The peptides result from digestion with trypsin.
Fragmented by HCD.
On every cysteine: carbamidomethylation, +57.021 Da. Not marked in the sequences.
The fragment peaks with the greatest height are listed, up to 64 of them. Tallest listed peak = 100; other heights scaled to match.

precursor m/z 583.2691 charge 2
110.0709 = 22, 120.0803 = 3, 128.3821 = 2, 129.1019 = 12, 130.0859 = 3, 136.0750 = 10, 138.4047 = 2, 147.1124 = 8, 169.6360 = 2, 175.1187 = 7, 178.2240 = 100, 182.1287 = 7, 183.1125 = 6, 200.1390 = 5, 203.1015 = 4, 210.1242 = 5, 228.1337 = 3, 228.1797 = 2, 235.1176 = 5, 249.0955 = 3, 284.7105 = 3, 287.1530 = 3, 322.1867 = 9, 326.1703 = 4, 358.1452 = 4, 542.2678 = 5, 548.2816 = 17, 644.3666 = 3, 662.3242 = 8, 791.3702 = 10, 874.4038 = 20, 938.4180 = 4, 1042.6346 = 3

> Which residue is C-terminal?
Arginine, symbol R.

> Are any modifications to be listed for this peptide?
Yes, it carries oxidation on M3.

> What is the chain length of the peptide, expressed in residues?
Length: 9 residues.

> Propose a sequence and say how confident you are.
* QVM(ox)ENPEFR (99%)

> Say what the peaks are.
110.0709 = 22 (?), 120.0803 = 3 (immonium F), 128.3821 = 2 (?), 129.1019 = 12 (?), 130.0859 = 3 (?), 136.0750 = 10 (?), 138.4047 = 2 (?), 147.1124 = 8 (?), 169.6360 = 2 (?), 175.1187 = 7 (y1), 178.2240 = 100 (?), 182.1287 = 7 (?), 183.1125 = 6 (?), 200.1390 = 5 (a2), 203.1015 = 4 (?), 210.1242 = 5 (b2-H2O), 228.1337 = 3 (b2), 228.1797 = 2 (?), 235.1176 = 5 (?), 249.0955 = 3 (?), 284.7105 = 3 (?), 287.1530 = 3 (?), 322.1867 = 9 (y2), 326.1703 = 4 (?), 358.1452 = 4 (b3-NH3), 542.2678 = 5 (?), 548.2816 = 17 (y4), 644.3666 = 3 (?), 662.3242 = 8 (y5), 791.3702 = 10 (y6), 874.4038 = 20 (y7-CH4SO), 938.4180 = 4 (?), 1042.6346 = 3 (?)

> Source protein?
Ankyrin repeat domain-containing protein 2B (AKR2B, Q29Q26), residues 112 to 120; number of other genes with the same peptide: 2.

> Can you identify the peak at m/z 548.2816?
Assignment for m/z 548.2816: y4, i.e. the last 4 residues (PEFR), charge 1+.

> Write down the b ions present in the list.
b2.

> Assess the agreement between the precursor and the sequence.
Since the calculated m/z is 583.2690, the error works out to +0.2 ppm.